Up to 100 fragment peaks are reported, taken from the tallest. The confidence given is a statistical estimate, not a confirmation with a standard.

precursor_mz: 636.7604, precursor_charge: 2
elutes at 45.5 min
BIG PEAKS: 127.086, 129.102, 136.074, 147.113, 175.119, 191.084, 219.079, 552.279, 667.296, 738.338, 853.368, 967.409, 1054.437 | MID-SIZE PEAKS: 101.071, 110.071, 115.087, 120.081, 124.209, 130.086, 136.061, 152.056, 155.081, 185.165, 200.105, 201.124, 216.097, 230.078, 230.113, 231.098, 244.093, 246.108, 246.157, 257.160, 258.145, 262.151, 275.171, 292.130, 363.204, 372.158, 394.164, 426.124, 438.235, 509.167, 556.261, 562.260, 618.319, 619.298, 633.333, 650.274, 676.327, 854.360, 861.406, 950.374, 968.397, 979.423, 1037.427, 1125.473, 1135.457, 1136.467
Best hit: M[Oxidation]ASNDADNYQK
How sure: 0.99
Mods: oxidation on M1; Precursor error: -2.0 ppm; Cleavages seen: 10 of 10; From protein: Chaperone protein HtpG (htpG, P22359); Precursor neutral mass: 1271.506 Da
Assignments:
* 191.084 = a2
* 1054.437 = y9
* 219.079 = b2
* 738.338 = y6
* 129.102 = y1-H2O
* 967.409 = y8
* 136.074 = Imm-Y
* 552.279 = y4
* 667.296 = y5
* 853.368 = y7
* 147.113 = y1
* 155.081 = b2-CH4SO
* 130.086 = y1-NH3
* 1037.427 = y9-NH3
* 258.145 = y2-NH3
* 275.171 = y2
* 1125.473 = y10
* 101.071 = Imm-Q
* 438.235 = y3
* 257.160 = y2-H2O
* 950.374 = y8-NH3
* 650.274 = y5-NH3
* 292.130 = int. YQ
* 230.078 = int. ND

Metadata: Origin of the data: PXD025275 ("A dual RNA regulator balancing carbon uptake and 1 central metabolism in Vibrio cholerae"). Source species: Vibrio cholerae O1 biovar El Tor str. N16961. Anti-FLAG co-immunoprecipitation from mid-log LB cultures; SP3 cleanup, reduction, alkylation, trypsin digestion; nanoLC on Acclaim PepMap C18 (50 cm) coupled to Q Exactive Plus; Proteome Discoverer SequestHT search. Sample details: material: cell lysate immunoprecipitate; genotype: wild type with SPA-tagged vcdP over-expression plasmid; treatment: anti-FLAG pull-down; medium: LB; time: mid-log phase. Digestion of the proteins employed trypsin. Tandem mass spectra were obtained on Q Exactive Plus by means of HCD fragmentation.